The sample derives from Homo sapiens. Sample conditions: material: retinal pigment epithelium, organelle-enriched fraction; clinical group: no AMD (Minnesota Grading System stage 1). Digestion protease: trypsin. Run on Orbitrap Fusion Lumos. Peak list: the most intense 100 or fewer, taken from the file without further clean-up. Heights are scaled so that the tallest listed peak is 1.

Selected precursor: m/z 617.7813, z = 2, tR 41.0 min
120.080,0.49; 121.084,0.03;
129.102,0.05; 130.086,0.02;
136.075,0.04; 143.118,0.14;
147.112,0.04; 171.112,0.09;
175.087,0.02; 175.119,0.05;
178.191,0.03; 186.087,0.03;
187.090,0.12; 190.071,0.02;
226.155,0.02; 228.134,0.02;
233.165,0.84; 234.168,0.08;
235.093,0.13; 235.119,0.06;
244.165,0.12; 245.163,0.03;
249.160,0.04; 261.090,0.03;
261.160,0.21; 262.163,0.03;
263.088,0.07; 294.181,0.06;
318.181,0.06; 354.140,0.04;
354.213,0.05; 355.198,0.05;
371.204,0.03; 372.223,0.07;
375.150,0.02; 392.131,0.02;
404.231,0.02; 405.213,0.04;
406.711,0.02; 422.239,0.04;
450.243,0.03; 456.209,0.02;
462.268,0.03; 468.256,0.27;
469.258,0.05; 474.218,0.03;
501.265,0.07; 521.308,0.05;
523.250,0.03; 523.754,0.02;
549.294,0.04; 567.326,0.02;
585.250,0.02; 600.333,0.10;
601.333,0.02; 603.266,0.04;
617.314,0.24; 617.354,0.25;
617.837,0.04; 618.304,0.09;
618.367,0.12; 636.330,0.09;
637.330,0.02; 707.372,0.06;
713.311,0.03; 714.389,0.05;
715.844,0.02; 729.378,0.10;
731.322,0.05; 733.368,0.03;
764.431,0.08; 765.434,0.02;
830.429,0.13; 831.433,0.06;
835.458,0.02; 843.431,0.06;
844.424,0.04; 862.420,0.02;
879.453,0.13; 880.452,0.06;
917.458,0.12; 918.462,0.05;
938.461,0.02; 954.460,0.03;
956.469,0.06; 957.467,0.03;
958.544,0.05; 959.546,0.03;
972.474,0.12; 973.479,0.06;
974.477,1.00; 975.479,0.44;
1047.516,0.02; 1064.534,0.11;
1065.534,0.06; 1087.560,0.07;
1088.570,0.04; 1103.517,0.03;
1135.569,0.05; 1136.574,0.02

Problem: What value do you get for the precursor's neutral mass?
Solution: Neutral mass: 1233.548 Da; formula: (m/z − 1.00728) × 2.

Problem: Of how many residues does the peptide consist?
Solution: Residues: 10.

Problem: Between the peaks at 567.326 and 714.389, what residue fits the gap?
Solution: Observed 147.063, residue mass 147.068, matched to phenylalanine (F).

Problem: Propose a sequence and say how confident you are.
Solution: MMEEFVPHSK
Posterior probability: 99%

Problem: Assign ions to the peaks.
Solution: y1 at 147.112 | y3 at 371.204 | y4 at 468.256 | y5 at 567.326 | y6 at 714.389 | y7 at 843.431 | y8 at 972.474 | y9 at 1103.517 | b2 at 263.088 | b3 at 392.131 | y1-H2O at 129.102 | y1-NH3 at 130.086 | y4-H2O at 450.243 | y8-H2O at 954.460 | a2 at 235.093 | immonium F at 120.080 | immonium F isotope at 121.084 | y4 isotope at 469.258 | y8 isotope at 973.479
Likely co-fragmented peptide: VAGQDGSVVQFK, 2+, precursor 617.82. Ions: b2 at 171.112 | b3 at 228.134 | y2 at 294.181 | y3 at 422.239 | y4 at 521.308 | y7 at 764.431 | y8 at 879.453 | y10 at 1064.534 | y11 at 1135.569